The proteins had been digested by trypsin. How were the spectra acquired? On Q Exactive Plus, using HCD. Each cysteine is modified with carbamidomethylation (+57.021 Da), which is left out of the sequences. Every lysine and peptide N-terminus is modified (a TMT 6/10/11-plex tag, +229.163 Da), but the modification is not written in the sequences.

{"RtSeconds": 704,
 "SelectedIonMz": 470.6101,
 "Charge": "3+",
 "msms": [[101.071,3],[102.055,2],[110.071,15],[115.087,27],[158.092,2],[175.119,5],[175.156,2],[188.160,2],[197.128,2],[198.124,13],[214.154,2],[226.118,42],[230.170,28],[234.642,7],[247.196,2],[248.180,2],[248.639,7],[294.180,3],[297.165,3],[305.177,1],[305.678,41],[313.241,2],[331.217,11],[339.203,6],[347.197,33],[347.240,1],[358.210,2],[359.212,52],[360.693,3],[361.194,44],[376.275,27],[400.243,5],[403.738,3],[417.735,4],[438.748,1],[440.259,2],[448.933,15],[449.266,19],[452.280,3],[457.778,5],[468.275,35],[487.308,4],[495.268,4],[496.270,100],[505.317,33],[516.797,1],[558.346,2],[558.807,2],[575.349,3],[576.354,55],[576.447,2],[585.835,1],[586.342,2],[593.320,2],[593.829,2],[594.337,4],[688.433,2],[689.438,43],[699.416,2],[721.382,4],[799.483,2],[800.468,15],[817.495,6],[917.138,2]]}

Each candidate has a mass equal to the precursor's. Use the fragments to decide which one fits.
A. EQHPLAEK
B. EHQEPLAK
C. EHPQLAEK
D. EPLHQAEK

EHPQLAEK (C). Matched b and y fragment ions: 8 for A, 5 for B, 14 for C and 5 for D.

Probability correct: 99%
Assignments: immonium Q 101.071; immonium E 102.055; immonium H 110.071; internal-PQ-28 198.124; internal-PQ 226.118; cleaved tag 230.170; b2(2+) 248.639; b3(2+) 297.165; a1 331.217; internal-PQL 339.203; b1 359.212; b4(2+) 361.194; y1 376.275; y5-18(2+) 400.243; b5(2+) 417.735; y6-17(2+) 449.266; y6(2+) 457.778; a2 468.275; y2-18 487.308; b2 496.270; y2 505.317; y3-18 558.346; y3 576.354; b3 593.320; y4 689.438; b4 721.382; y5-18 799.483; y5-17 800.468; y5 817.495